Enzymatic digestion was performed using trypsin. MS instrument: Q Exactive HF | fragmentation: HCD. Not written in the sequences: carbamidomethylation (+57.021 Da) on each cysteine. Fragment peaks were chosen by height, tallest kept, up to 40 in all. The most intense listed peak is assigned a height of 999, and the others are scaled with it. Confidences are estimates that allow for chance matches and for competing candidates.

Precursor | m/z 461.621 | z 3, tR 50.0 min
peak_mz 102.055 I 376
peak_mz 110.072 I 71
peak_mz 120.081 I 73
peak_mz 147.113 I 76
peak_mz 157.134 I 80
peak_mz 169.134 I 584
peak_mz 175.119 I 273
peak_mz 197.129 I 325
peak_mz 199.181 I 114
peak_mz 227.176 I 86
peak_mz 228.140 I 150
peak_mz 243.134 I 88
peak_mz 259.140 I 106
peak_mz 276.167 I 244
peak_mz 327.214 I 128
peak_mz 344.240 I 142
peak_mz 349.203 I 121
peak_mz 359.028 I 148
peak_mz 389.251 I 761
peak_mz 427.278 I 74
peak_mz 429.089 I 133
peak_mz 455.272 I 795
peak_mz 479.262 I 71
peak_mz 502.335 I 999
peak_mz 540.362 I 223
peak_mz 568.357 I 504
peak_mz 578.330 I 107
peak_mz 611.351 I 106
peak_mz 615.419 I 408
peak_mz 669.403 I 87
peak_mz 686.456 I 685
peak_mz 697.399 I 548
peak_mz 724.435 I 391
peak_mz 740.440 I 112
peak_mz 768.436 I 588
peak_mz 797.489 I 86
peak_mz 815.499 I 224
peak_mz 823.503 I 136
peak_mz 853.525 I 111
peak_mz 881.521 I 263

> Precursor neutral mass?
1381.841 Da, i.e. (m/z − 1.00728) × 3.

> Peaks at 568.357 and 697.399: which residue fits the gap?
It works out to 129.042, which fits glutamate (E) (residue mass 129.043).

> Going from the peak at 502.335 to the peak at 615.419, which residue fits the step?
Observed 113.084, residue mass 113.084, matched to leucine or isoleucine (L/I).

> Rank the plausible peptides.
RGLQLEALLLTR (confidence 0.99)

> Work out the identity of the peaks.
502.335 (y4), 455.272 (b4), 389.251 (y3), 686.456 (y6), 768.436 (b7), 697.399 (b6), 568.357 (b5), 615.419 (y5), 102.055 (immonium E), 175.119 (y1), 881.521 (b8), 276.167 (y2), 815.499 (y7), 540.362 (a5), 228.140 (b4(2+)), 327.214 (b3), 349.203 (b6(2+)), 199.181 (internal-LL-CO), 740.440 (a7), 853.525 (a8), 259.140 (y2-NH3), 243.134 (internal-LE), 669.403 (a6), 797.489 (y7-H2O), 227.176 (internal-LL), 427.278 (a4)

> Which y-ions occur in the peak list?
y1, y2, y3, y4, y5, y6 and y7.

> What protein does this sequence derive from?
D-beta-D-heptose 7-phophosphate kinase (hldA, Q0KDH1), residues 224 to 235.

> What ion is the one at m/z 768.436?
The annotation at m/z 768.436 is b7, which stands for the first 7 residues (RGLQLEA), charge 1+.